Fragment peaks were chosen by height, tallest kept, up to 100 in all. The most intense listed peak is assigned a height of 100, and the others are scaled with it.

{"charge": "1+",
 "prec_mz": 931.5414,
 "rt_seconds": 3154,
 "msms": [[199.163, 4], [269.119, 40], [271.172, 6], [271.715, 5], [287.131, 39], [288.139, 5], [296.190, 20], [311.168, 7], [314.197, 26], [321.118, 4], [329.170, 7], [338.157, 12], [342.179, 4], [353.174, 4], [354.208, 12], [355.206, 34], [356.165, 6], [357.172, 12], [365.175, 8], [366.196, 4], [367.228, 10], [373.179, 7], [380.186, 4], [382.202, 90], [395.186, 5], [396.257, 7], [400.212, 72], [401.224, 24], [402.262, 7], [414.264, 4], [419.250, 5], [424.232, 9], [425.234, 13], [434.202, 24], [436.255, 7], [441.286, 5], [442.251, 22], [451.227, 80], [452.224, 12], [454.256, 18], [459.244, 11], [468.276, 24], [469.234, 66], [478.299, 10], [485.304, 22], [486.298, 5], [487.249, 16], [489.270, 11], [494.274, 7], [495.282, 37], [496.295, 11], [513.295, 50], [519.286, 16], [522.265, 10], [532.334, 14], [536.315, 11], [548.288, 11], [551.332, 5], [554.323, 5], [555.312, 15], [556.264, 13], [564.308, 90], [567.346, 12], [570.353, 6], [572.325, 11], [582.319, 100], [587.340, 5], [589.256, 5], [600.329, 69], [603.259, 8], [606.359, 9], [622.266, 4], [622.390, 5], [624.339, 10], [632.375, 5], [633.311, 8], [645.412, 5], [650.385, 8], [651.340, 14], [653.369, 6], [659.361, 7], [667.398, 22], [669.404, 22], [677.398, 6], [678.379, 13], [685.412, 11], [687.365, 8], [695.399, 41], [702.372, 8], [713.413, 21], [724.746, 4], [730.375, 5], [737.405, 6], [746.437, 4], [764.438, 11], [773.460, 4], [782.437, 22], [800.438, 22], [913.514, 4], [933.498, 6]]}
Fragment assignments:
419.250,y4
532.334,y5
645.412,y6
287.131,b3
400.212,b4
513.295,b5
600.329,b6
713.413,b7
800.438,b8
401.224,y4-H2O
382.202,b4-H2O
495.282,b5-H2O
582.319,b6-H2O
695.399,b7-H2O
782.437,b8-H2O
485.304,a5
685.412,a7
913.514,precursor-H2O
288.139,b3 iso1
Candidate sequences:
1. AQSLISISL	0.98
Modifications: none; Theoretical neutral mass: 930.5386 Da; Precursor error: -4.8 ppm; Explained intensity: 39%; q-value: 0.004; Source protein: Immediate early response gene 5-like protein (IER5L, Q5T953); Protein positions: 7-15; Organism: Homo sapiens; Observed mass: 930.534 Da; Residues the ladder does not order: A1-S3

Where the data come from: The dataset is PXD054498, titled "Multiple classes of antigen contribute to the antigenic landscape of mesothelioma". The sample was sourced from Homo sapiens. Sample details: material: pleural effusion cells; clinical group: epithelioid malignant pleural mesothelioma; extract: HLA class I peptides (W6/32 immunoprecipitation). Which protease was used? None; the peptides were measured undigested. Measured on Bruker Daltonics timsTOF series.